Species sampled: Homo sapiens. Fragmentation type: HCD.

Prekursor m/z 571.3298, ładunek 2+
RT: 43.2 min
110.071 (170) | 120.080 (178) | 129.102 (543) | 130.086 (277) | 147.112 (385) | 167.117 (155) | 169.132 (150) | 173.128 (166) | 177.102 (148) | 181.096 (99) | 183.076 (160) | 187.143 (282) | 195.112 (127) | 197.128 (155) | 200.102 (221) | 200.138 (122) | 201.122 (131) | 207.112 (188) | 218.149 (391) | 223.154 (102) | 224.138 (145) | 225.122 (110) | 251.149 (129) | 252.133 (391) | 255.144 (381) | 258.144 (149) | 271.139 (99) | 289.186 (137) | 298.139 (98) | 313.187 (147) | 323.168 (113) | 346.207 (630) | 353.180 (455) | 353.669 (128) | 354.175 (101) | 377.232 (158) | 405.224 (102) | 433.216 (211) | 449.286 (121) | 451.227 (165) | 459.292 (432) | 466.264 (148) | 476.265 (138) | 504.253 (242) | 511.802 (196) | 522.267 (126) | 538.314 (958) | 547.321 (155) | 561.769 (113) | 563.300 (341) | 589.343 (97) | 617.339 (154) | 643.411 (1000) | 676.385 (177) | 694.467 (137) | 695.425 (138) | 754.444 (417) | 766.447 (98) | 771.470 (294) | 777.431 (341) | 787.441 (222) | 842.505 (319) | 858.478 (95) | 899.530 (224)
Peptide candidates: {"Q(+0.98)LGAQALLGAAK": "very high, 98%"}
Mods: deamidation on Q1 | Elemental formula: C50H88N14O16 | Error: -4.6 ppm | Intensity explained: 43% | Backbone bonds with an ion: 9 of 11 | Protein: Pyrroline-5-carboxylate reductase 2 (PYCR2, Q96C36) | Organism: Homo sapiens | Observed mass: 1140.645 Da | Residues whose order the peaks leave open: Q1-L2, A6-L7
Peak assignments: y1+ = 147.112, y2+ = 218.149, y3+ = 289.186, y4+ = 346.207, y5+ = 459.292, y7+ = 643.411, y8+ = 771.470, y9+ = 842.505, y10+ = 899.530, y1-H2O+ = 129.102, y1-NH3+ = 130.086, y2-H2O+ = 200.138, y2-NH3+ = 201.122, y8-NH3+ = 754.444, b2-H2O+ = 225.122, b4-H2O+ = 353.180, GAA internal = 200.102, AQA internal = 271.139, QAL internal = 313.187